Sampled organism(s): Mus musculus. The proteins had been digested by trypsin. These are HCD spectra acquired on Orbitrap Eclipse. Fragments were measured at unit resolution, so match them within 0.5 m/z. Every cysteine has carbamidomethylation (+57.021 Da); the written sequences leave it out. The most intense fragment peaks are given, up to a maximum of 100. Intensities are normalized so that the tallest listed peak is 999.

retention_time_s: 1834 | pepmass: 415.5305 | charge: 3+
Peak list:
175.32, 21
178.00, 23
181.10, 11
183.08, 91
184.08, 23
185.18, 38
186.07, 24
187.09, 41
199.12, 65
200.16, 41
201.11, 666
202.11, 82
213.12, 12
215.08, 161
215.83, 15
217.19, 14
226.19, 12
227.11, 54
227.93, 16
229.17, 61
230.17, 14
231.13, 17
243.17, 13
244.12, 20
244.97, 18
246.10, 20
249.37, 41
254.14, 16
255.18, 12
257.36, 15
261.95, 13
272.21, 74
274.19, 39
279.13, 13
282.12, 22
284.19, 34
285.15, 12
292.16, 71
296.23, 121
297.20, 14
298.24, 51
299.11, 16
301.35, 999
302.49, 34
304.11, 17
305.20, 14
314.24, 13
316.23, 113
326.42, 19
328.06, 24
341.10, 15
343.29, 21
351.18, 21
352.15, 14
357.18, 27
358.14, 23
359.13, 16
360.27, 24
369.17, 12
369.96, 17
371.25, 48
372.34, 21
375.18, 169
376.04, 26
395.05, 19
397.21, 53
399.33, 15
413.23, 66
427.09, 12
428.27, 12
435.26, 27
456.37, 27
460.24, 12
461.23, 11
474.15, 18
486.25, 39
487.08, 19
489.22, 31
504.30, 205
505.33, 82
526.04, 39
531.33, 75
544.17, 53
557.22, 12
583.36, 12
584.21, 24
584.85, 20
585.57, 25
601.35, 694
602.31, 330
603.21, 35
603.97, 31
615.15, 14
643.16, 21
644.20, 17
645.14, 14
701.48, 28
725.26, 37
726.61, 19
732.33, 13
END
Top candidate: HCN(+0.98)MVLENVK
Certainty: 0.95
Modified residues: deamidation on N3
Theoretical neutral mass: 1243.5689 Da
Matched intensity: 21%
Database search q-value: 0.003
Source protein: Small nuclear ribonucleoprotein Sm D2 (Snrpd2, P62317)
Residues: 62-71
Observed mass: 1243.570 Da
Fragment ions:
| m/z | ion |
|---|---|
| 360.27 | y3 |
| 489.22 | y4 |
| 301.35 | y5 2+ |
| 701.48 | y6 |
| 298.24 | b2 |
| 413.23 | b3 |
| 544.17 | b4 |